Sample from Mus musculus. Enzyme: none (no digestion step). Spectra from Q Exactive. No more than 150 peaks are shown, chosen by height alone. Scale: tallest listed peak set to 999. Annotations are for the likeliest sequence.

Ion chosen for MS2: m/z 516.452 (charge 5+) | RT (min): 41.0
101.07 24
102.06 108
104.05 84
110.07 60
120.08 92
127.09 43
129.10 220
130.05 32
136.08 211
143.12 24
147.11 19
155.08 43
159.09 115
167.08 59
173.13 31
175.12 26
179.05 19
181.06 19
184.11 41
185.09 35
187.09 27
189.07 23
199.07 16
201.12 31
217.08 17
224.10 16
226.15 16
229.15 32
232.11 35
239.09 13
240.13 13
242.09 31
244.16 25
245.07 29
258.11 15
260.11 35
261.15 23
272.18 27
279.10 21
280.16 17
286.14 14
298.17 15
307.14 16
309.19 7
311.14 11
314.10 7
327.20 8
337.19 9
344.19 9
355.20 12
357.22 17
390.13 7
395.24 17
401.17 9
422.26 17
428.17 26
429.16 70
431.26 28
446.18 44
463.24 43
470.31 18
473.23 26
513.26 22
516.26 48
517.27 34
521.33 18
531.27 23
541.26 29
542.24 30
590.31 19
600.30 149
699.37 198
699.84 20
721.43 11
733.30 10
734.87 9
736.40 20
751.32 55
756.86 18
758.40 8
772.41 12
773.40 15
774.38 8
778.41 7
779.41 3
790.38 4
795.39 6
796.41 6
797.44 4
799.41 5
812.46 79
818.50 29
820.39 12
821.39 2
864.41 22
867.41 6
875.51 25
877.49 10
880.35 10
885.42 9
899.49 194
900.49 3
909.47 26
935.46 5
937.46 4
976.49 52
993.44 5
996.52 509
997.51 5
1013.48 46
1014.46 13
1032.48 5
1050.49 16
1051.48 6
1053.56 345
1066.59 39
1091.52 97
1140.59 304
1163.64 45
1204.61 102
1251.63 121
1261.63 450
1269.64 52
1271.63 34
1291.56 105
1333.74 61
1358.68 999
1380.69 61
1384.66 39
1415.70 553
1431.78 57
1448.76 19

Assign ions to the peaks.
- 102.06: E immonium
- 104.05: M immonium
- 110.07: H immonium
- 127.09: internal-GP-CO
- 136.08: Y immonium
- 155.08: internal-GP
- 159.09: W immonium
- 167.08: internal-PS-H2O
- 173.13: internal-IS-CO
- 179.05: y1
- 185.09: internal-PS
- 199.07: internal-ES-H2O
- 201.12: internal-IS
- 217.08: internal-ES
- 232.11: a2
- 242.09: b2-H2O
- 245.07: internal-DE
- 258.11: internal-QE
- 260.11: b2
- 279.10: internal-YD
- 280.16: internal-PSI-H2O
- 298.17: internal-PSI
- 307.14: y2
- 344.19: internal-SKQ
- 355.20: internal-GPSI
- 422.26: internal-HRK
- 428.17: b3-H2O
- 429.16: b3-NH3
- 446.18: b3
- 463.24: y3
- 473.23: internal-SKQE
- 521.33: internal-VHRK
- 541.26: b4-H2O
- 542.24: b4-NH3
- 600.30: y4
- 699.37: y5
- 812.46: y6
- 885.42: b7-NH3
- 899.49: y7
- 900.49: y7 isotope
- 1013.48: b8-H2O
- 1014.46: b8-NH3
- 1053.56: y9
- 1140.59: y10
- 1251.63: y11-H2O
- 1269.64: y11
- 1384.66: y12

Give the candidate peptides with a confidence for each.
QMWISKQEYDESGPSIVHRKC(cam) [confident, 99%]

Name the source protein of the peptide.
Actin, cytoplasmic 2 (Actg1, P63260), residues 354 to 374 (not unique: other genes encoding it, 1).

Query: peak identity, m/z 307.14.
m/z 307.14 is labelled y2, which refers to the last 2 residues (KC), charge 1+.